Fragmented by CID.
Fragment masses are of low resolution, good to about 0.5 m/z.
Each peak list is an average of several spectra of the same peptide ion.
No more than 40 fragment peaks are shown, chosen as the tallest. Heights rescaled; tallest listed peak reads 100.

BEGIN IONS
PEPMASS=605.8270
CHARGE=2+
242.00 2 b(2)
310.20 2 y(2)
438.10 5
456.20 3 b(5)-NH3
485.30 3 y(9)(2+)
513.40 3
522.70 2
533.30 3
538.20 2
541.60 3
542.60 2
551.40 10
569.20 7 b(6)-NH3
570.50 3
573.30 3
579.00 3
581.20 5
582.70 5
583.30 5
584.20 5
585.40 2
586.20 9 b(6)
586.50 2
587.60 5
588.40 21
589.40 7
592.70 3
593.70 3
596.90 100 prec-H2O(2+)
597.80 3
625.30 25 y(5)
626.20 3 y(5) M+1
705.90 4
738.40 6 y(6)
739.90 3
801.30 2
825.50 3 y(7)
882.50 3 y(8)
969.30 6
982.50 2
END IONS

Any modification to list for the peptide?
Negative.

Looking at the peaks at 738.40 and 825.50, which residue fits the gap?
That is a gap of 87.10, so it matches serine (S) (residue mass 87.03).

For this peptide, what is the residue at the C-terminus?
The residue is lysine (K).

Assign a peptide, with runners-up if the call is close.
QLSGSIPAFYK (99%)

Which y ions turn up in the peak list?
y2, y5, y6, y7, y8 and y9.